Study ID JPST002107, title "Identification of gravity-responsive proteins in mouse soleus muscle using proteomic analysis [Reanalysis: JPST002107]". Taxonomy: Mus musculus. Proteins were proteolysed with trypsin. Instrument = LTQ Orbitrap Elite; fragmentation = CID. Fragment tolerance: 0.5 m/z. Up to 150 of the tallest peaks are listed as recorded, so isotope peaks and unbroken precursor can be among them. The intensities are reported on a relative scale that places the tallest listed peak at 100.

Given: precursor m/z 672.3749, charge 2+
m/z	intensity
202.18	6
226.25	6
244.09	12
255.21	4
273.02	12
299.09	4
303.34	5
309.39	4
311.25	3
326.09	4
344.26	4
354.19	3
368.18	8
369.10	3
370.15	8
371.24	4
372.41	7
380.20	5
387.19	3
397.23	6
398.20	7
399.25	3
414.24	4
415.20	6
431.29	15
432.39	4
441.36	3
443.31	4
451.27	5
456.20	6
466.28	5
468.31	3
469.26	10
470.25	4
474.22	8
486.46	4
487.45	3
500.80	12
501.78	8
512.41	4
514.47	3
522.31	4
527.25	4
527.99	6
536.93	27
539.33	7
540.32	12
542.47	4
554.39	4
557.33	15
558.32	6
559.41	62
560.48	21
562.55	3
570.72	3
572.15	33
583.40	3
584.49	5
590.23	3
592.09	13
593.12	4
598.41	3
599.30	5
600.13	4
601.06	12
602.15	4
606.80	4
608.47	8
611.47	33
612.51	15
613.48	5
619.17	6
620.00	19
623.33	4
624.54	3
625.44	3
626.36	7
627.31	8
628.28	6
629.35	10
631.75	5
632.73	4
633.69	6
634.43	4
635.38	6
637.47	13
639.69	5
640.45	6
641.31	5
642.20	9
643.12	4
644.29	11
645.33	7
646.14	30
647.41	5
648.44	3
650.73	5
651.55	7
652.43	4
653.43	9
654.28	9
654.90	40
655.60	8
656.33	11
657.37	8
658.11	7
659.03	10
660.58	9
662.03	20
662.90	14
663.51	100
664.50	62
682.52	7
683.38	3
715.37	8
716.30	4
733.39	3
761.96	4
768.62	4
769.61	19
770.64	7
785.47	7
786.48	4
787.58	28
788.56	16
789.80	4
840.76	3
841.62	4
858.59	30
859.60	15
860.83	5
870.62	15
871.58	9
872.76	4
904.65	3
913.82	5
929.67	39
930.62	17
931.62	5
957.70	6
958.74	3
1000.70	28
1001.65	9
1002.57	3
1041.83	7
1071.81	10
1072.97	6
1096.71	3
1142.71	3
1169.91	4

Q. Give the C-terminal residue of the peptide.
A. It is arginine (R).

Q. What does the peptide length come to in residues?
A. 13 amino acid residues.

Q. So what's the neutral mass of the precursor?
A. From (m/z − 1.00728) × 2 we get 1342.735 Da.

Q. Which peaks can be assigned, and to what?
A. 663.51 -> parent-H2O²⁺ | 559.41 -> y4 | 929.67 -> y8 | 572.15 -> y11²⁺ | 858.59 -> y7 | 787.58 -> y6 | 1000.70 -> y9 | 560.48 -> y4 iso1 | 930.62 -> y8 iso1 | 788.56 -> y6 iso1 | 431.29 -> y3 | 557.33 -> b7 | 859.60 -> y7 iso1 | 540.32 -> b7-NH3 | 500.80 -> y9²⁺ | 1071.81 -> y10 | 469.26 -> b6-NH3 | 653.43 -> b8-NH3 | 1001.65 -> y9 iso1 | 539.33 -> b7-H2O | 785.47 -> b9 | 398.20 -> b5-NH3 | 558.32 -> b7 iso1 | 415.20 -> b5 | 397.23 -> b5-H2O | 202.18 -> b2 | 1072.97 -> y10 iso1 | 303.34 -> y2 | 255.21 -> b3-H2O | 786.48 -> b9 iso1 | 470.25 -> b6-NH3 iso1 | 432.39 -> y3 iso1 | 344.26 -> b4 | 1142.71 -> y11 | 468.31 -> b6-H2O

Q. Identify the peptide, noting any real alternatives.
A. {"SNAAAAALDKKQR": "99%"}

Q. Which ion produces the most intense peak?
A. m/z 663.51: parent-H2O²⁺, the whole peptide after loss of water.

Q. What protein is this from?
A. Myosin-6 (Myh6, Q02566), residues 1437 to 1449 (shared; other genes: 1).

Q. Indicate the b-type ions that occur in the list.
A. b2, b4, b5, b7 and b9.

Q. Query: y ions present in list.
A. y2, y3, y4, y6, y7, y8, y9, y10 and y11.